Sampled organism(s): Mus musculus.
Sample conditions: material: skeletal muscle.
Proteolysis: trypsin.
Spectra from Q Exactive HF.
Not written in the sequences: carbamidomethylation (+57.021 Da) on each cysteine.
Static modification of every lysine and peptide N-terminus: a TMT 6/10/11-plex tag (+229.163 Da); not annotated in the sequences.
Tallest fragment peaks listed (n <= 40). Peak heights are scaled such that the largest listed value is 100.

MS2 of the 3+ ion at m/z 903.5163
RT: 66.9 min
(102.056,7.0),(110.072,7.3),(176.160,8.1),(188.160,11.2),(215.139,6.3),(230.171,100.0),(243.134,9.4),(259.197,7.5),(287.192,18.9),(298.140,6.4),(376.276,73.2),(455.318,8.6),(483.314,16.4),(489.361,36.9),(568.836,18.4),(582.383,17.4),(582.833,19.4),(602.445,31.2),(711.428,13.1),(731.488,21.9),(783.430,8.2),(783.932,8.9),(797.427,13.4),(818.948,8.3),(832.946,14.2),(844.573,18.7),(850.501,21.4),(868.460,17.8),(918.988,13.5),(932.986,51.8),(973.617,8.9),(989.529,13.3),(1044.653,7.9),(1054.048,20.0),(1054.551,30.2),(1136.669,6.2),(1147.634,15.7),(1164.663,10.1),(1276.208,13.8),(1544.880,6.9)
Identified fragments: 102.056 = Imm-E | 215.139 = int. EL-CO | 230.171 = cleaved tag | 243.134 = int. EL | 259.197 = a1+ | 287.192 = b1+ | 298.140 = int. PAE | 376.276 = y1+ | 455.318 = a3+ | 483.314 = b3+ | 489.361 = y2+ | 582.383 = b4+ | 582.833 = b9++ | 602.445 = y3+ | 711.428 = b5+ | 731.488 = y4+ | 797.427 = b14++ | 832.946 = b15++ | 844.573 = y5+ | 850.501 = b6-NH3+ | 868.460 = b16++ | 932.986 = b17++ | 973.617 = y6+ | 989.529 = b18++ | 1044.653 = y7+ | 1054.048 = b19++ | 1054.551 = b19++ M+1 | 1136.669 = a9+ | 1147.634 = b9-NH3+ | 1164.663 = b9+ | 1544.880 = y13+
Leading candidate: GPVVERPAEPGTSSAAELELLK (almost certain, 99%)
Elemental formula: C114[13C]8H204N28[15N]2O38 | Calculated monoisotopic mass: 2707.5162 Da | Share of listed intensity explained: 87% | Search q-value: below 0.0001 | Protein's organism: Mus musculus